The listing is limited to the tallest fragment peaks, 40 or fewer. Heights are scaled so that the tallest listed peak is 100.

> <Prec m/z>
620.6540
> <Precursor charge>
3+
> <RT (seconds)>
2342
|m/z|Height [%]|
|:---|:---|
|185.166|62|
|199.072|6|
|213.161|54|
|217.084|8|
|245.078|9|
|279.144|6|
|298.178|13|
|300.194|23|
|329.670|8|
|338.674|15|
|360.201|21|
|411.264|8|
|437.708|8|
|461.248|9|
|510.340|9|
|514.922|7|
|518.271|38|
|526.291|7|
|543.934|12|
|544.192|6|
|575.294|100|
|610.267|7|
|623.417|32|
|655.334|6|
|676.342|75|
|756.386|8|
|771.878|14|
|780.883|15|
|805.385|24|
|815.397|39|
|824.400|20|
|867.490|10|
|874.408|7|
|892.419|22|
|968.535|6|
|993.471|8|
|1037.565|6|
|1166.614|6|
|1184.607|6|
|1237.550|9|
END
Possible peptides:
1. IVSPLIDETSQ(+0.98)TGGTGQR (prob. 99%)
PTMs: deamidation on Q11; Calculated mass: 1858.9272 Da; Protein: Dual specificity calcium/calmodulin-dependent 3',5'-cyclic nucleotide phosphodiesterase 1C (PDE1C, Q14123); Location: 449-466; Taxon: Homo sapiens; Order not fixed by the main ion series: I1-V2, P4-I6, D7-E8, G16-R18
Assignments: 185.17 a2, 199.07 int SQ(+0.98)-H2O, 213.16 b2, 217.08 int SQ(+0.98), 245.08 int DE, 279.14 y6-H2O++, 298.18 int SPL, 300.19 b3, 329.67 y7-H2O++, 338.67 y7++, 360.20 y3, 411.26 int SPLI, 437.71 y9-H2O++, 461.25 y4, 518.27 y5, 575.29 y6, 610.27 y12-H2O++, 623.42 b6, 676.34 y7, 771.88 y15-H2O++, 780.88 y15++, 805.39 y8, 815.40 y16-H2O++, 824.40 y16++, 867.49 b8, 874.41 y9-H2O, 892.42 y9, 968.54 b9, 993.47 y10, 1037.57 b10-H2O, 1184.61 b11

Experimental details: The sample was sourced from Homo sapiens. Digest: trypsin. Which fragmentation method? HCD.